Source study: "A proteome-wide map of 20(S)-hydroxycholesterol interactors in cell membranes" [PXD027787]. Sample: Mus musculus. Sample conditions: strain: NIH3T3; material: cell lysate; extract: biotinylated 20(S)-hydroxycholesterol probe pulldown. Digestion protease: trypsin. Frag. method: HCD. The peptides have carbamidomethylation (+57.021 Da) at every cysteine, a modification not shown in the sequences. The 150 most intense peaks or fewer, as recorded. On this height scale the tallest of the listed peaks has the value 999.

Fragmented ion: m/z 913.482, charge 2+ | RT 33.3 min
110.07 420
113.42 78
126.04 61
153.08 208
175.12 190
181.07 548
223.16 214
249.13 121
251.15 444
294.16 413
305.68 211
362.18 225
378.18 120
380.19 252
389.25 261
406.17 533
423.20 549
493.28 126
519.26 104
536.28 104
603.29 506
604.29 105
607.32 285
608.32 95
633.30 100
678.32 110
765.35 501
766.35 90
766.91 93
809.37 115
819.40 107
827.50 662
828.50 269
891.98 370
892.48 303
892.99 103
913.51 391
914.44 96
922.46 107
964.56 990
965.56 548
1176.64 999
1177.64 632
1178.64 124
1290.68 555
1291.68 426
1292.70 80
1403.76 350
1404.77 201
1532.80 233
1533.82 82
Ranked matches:
#1 [Carbamyl]-HLEINPDHPIVETLR	fairly high, 90%
Chemical formula: C80H128N24O25 | Calculated monoisotopic mass: 1824.9482 Da | Cleavages seen: 9 of 14 | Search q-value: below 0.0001 | Organism: Mus musculus | Order not fixed by the main ion series: P6-D7, P9-E12, T13-L14
Peak annotations:
y10: 1176.64
y8: 964.56
y7: 827.50
y10 iso1: 1177.64
y11: 1290.68
b3: 423.20
b1: 181.07
y8 iso1: 965.56
y11 iso1: 1291.68
Imm-H: 110.07
b2: 294.16
y12: 1403.76
y7 iso1: 828.50
y3: 389.25
y13: 1532.80
a1: 153.08
y12 iso1: 1404.77
y1: 175.12
y10 iso2: 1178.64
b4: 536.28
b5-17: 633.30
y13^2+: 766.91
y11 iso2: 1292.70